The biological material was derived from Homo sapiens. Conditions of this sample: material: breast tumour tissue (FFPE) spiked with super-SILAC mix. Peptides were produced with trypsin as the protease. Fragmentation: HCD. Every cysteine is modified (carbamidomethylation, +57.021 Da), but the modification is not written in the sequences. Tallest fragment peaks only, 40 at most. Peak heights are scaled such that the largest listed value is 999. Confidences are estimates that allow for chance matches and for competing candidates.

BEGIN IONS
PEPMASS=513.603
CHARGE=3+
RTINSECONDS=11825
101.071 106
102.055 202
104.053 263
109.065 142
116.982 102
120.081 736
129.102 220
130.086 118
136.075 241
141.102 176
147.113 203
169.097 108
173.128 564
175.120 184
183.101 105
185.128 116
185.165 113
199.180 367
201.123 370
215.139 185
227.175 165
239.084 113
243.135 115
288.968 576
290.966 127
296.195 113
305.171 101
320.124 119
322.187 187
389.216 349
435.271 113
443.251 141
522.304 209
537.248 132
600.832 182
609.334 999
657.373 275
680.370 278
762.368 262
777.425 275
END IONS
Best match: LSLEFGDPASSLFR (confidence 0.99)
PTMs: none | Matched intensity: 61% | From protein: 2',5'-phosphodiesterase 12 (PDE12, Q6L8Q7) | Residues: 183-196 | Taxon: Homo sapiens | Measured neutral mass: 1537.787 Da
Peaks accounted for:
y(5) 609.334
immonium F 120.081
a(2) 173.128
b(2) 201.123
y(7)(2+) 389.216
y(6) 680.370
y(7) 777.425
b(7) 762.368
y(4) 522.304
immonium E 102.055
y(2) 322.187
int(LE-CO) 215.139
y(1) 175.120
int(PA-CO) 141.102
b(4) 443.251
int(FGD) 320.124
int(LE) 243.135
b(3)-H2O 296.195
y(3) 435.271
int(PA) 169.097
y(5)(2+) 305.171